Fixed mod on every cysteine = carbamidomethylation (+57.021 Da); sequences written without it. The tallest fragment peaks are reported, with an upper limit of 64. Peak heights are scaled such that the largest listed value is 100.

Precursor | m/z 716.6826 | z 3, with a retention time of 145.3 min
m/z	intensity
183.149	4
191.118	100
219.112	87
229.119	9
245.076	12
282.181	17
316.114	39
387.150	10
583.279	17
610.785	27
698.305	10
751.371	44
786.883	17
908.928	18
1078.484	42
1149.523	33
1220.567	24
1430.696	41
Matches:
#1 AFLDEAAPLAAGSHVDSTGYR 0.99
Mods: none
Molecular formula: C94H142N26O32
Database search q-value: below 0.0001
Organism: Pseudomonas putida
Ions assigned: a2 191.118; b2 219.112; int(LD) 229.119; int(DE) 245.076; int(APL) 282.181; int(DEA) 316.114; int(DEAA) 387.150; y5 583.279; y12^2 610.785; y6 698.305; y15^2 751.371; y16^2 786.883; y18^2 908.928; y10 1078.484; y11 1149.523; y12 1220.567; y14 1430.696

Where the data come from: The material is from Pseudomonas putida KT2440. Proteins were cut into peptides with trypsin. The spectra were recorded on LTQ Orbitrap XL.